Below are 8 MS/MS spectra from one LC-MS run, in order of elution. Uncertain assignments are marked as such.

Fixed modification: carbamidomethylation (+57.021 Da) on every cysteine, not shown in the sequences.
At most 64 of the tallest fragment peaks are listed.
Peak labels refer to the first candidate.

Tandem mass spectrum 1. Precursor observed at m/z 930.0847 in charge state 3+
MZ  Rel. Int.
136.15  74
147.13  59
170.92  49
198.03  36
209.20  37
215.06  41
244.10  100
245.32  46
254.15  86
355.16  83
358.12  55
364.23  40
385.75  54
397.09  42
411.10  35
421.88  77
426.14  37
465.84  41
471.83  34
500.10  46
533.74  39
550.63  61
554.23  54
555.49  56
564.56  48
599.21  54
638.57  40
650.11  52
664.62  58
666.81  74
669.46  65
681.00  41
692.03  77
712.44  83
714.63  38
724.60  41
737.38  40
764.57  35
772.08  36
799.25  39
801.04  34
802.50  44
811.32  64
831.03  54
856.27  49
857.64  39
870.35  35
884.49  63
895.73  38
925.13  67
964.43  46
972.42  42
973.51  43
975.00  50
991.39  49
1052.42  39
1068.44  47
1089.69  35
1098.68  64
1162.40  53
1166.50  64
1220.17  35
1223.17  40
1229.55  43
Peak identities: {"y1 +K": 147.13, "y2 +P": 244.10, "y3 +N": 358.12, "y5 +PV": 554.23, "y16^2": 895.73, "b15^2": 799.25, "b16^2 +D": 856.27, "b18^2 +RN": 991.39, "y19^2 or b20-H3PO4^2": 1068.44, "imm(Y)": 136.15}
What it could be:
* TSTLSYDETPNSNEGDRNAT[Phospho]PVNPK with an M+1 precursor, 20%
* T[Phospho]STLSYDETPNSNEGDRNATPVNPK with an M+1 precursor, 5%
* TS[Phospho]TLSYDETPNSNEGDRNATPVNPK with an M+1 precursor, 5%

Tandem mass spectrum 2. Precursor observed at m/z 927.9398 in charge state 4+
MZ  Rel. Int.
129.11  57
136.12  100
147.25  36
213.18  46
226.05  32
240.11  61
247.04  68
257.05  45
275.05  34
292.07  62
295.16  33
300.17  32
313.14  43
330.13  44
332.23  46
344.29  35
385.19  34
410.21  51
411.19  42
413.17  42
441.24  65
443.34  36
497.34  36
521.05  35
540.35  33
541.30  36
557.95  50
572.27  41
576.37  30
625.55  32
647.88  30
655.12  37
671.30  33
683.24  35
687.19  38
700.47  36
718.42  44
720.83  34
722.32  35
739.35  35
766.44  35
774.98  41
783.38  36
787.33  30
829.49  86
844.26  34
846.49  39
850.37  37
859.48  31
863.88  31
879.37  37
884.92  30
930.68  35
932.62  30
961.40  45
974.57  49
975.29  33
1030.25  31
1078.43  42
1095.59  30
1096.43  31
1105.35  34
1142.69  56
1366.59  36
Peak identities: {"y1 +K": 147.25, "y3 +GK": 332.23, "y7": 718.42, "y8 +Q": 846.49, "y9 +Q": 974.57, "y19^2": 1095.59, "b2 +MD": 247.04, "b3 +Y": 410.21, "b6 +QPS": 722.32, "b7 +Q": 850.37, "y1-H2O": 129.11, "imm(Y)": 136.12}
What it could be:
* MDYQPSQQPDSLQNQGFQQQQEQQQGTVEGKK with an M+1 precursor, 90%

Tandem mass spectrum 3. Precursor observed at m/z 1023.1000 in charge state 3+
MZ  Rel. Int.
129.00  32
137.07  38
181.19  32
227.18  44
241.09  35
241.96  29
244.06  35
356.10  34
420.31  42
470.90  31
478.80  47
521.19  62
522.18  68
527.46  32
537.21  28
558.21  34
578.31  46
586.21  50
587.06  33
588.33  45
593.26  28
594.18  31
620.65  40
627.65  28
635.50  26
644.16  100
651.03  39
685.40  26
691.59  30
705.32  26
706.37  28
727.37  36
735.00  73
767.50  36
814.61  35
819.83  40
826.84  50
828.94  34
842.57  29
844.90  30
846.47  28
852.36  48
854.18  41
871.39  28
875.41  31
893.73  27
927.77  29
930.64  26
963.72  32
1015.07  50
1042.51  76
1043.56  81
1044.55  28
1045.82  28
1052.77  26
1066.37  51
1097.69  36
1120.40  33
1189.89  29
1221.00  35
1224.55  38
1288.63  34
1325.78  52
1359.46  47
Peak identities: {"y4": 420.31, "y5 +T": 521.19, "y10": 1066.37, "y12 +GT": 1224.55, "y13 +T": 1325.78, "y18^2": 927.77, "y23^2": 1221.00, "b7": 854.18, "y8-H2O": 846.47, "b20-H3PO4^2": 1052.77, "b15^2 or b8-H3PO4": 871.39}
What it could be:
* KS[Phospho]NESLDDNEEEDGVTGTTTEDVTGTSR with an M+1 precursor, 60%
* KSNES[Phospho]LDDNEEEDGVTGTTTEDVTGTSR with an M+1 precursor, 30%

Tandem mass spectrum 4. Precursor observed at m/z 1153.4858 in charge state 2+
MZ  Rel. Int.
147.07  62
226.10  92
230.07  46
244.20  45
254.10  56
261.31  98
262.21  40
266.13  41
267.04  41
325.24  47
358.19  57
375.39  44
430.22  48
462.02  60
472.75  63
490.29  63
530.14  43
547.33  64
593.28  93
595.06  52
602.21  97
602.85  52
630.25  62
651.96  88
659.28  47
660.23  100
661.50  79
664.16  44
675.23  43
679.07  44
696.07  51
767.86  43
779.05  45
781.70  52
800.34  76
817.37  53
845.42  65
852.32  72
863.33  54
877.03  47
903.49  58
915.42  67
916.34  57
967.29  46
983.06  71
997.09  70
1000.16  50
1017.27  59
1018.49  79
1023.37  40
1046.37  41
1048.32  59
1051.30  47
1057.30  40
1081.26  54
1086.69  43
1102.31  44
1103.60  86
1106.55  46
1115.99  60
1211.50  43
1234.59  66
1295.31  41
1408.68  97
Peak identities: {"y1 +K": 147.07, "y2 +N": 261.31, "y3 +N": 375.39, "y4 +D": 490.29, "y6 +FY": 800.34, "y7 +D": 915.42, "y9 +TS": 1103.60, "b2-H3PO4": 226.10, "b5-H3PO4": 547.33, "b8-H3PO4": 845.42}
What it could be:
* RS[Phospho]SSFLGQGDSTSDFYDNNK with an M+1 precursor, 45%
* RSSS[Phospho]FLGQGDSTSDFYDNNK with an M+1 precursor, 10%
* RSS[Phospho]SFLGQGDSTSDFYDNNK with an M+1 precursor, 5%

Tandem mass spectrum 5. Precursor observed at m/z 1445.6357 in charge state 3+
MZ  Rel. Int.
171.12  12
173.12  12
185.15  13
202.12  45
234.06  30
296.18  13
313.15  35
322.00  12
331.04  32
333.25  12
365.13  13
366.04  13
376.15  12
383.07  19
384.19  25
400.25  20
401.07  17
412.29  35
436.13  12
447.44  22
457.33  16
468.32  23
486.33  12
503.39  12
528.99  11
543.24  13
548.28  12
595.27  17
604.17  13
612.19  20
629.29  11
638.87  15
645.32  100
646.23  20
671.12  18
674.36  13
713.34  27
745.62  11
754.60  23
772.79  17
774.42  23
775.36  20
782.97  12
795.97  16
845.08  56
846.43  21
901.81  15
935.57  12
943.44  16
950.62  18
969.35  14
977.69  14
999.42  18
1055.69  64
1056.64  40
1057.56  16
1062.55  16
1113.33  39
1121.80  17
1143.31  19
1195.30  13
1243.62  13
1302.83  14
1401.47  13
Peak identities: {"y2 +SK": 234.06, "y3 +V": 333.25, "y4 +N": 447.44, "y5 +T": 548.28, "y6 +P": 645.32, "y7 +E": 774.42, "y8 +A": 845.08, "y10 +PL": 1055.69, "b2 +SN": 202.12, "b3 +E": 331.04, "b20^2": 1062.55, "y21-H3PO4^2": 1121.80, "b3-H2O": 313.15, "b6-NH3": 629.29, "y26^2 or y27-H3PO4^2": 1401.47, "y10 M+1": 1056.64}
What it could be:
* SNESLDDNEEEDGVTGTTTEDVTGTSREET[Phospho]PLAEPTNVSK with an M+1 precursor, 50%
* SNESLDDNEEEDGVTGTTTEDVTGTS[Phospho]REETPLAEPTNVSK with an M+1 precursor, 15%
* SNESLDDNEEEDGVTGTTTEDVT[Phospho]GTSREETPLAEPTNVSK with an M+1 precursor, 10%
* SNESLDDNEEEDGVTGTTTEDVTGT[Phospho]SREETPLAEPTNVSK with an M+1 precursor, 5%

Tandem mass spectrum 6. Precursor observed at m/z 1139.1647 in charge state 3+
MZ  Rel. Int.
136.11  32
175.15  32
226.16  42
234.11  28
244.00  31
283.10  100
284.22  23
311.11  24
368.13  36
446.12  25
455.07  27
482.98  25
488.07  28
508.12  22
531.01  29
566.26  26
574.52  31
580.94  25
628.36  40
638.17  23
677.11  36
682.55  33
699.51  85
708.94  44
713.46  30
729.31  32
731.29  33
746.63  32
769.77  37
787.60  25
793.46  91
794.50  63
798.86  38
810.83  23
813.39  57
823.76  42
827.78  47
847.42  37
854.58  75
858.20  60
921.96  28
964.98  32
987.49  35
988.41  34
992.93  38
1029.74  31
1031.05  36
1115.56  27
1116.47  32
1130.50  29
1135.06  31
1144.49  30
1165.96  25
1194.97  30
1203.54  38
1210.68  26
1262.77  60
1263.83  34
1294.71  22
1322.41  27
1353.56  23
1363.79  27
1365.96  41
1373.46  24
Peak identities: {"y1 +R": 175.15, "y6": 729.31, "y8 +EE": 987.49, "y9 +K": 1115.56, "y10 +F": 1262.77, "y11 +T": 1363.79, "y11^2": 682.55, "y15^3": 638.17, "b2 +FY": 311.11, "b3 +G": 368.13, "y19-H3PO4^2": 1130.50, "y23-H3PO4^2": 1353.56, "b20-H3PO4^2": 1165.96, "b22-H3PO4^2": 1294.71, "a2": 283.10, "imm(Y)": 136.11, "y10 M+1": 1263.83}
What it could be:
* FYGEDANNFSDQDETT[Phospho]HTFKEENVELVR with an M+1 precursor, 50%
* FYGEDANNFSDQDET[Phospho]THTFKEENVELVR with an M+1 precursor, 35%
* FYGEDANNFS[Phospho]DQDETTHTFKEENVELVR with an M+1 precursor, 10%

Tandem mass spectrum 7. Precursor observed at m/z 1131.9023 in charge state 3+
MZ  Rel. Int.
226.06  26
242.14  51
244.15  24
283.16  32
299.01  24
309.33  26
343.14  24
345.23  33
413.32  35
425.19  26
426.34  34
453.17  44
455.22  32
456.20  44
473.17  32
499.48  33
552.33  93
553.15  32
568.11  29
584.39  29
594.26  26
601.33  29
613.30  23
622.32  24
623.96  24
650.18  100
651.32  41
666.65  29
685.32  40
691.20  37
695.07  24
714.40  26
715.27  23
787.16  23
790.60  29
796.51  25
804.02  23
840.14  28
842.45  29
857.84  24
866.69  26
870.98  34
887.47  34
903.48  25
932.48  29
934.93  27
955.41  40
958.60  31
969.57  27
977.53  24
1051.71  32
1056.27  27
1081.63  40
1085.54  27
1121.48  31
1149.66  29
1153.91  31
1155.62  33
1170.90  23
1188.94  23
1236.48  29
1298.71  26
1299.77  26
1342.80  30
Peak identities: {"y3 +PTK": 345.23, "y4 +Q": 473.17, "y5 +Q": 601.33, "y6 +I": 714.40, "y7 +Q": 842.45, "y8 +L": 955.41, "y12": 1342.80, "b5-H2O": 552.33, "b12-H3PO4": 1121.48, "b18-H3PO4^2": 790.60, "b22-H3PO4^2": 977.53, "b8^2 or b4-H2O": 453.17, "b5-H2O M+1": 553.15}
What it could be:
* RNSIVPAS[Phospho]AN[Deamidated]GAASAAASATTTATNTLQIQQPTK, 75%
* RN[Deamidated]SIVPAS[Phospho]ANGAASAAASATTTATNTLQIQQPTK, 5%
* RNS[Phospho]IVPASANGAASAAASATTTATNTLQIQQPTK with an M+1 precursor, 5%

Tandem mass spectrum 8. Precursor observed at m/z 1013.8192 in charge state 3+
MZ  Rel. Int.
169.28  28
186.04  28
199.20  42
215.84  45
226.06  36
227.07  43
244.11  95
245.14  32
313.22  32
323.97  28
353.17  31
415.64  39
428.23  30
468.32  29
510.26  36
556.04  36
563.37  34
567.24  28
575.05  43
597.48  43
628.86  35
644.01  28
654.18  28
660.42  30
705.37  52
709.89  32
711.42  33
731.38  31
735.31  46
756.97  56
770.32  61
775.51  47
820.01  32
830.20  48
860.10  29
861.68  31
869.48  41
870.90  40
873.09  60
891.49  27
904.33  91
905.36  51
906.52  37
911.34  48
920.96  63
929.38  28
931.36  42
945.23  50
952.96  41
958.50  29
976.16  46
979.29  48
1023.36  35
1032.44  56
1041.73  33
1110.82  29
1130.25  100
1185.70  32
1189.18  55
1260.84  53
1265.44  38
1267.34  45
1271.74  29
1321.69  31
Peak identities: {"y5": 563.37, "y6 +P": 660.42, "y9 +KPF": 1032.44, "y17^2": 976.16, "b2 +NE": 244.11, "b4 +SP": 428.23, "b6^2 +AF": 323.97, "y15-H2O^2": 860.10, "y8 or b8": 904.33}
What it could be:
* NESPAFEESPLTPNVS[Phospho]NLKPFPSQSNK with an M+1 precursor, 30%
* NESPAFEESPLT[Phospho]PNVSNLKPFPSQSNK with an M+1 precursor, 30%
* NESPAFEES[Phospho]PLTPNVSNLKPFPSQSNK with an M+1 precursor, 15%
* NES[Phospho]PAFEESPLTPNVSNLKPFPSQSNK with an M+1 precursor, 5%

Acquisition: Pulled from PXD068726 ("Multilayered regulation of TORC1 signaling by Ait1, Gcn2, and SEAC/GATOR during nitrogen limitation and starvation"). Species: Saccharomyces cerevisiae. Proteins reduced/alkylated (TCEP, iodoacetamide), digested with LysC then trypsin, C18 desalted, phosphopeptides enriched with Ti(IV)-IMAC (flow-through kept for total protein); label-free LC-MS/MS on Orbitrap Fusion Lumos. Digest: trypsin. Instrument used: Orbitrap Fusion Lumos. Low-resolution MS/MS; allow 0.5 m/z on fragment masses.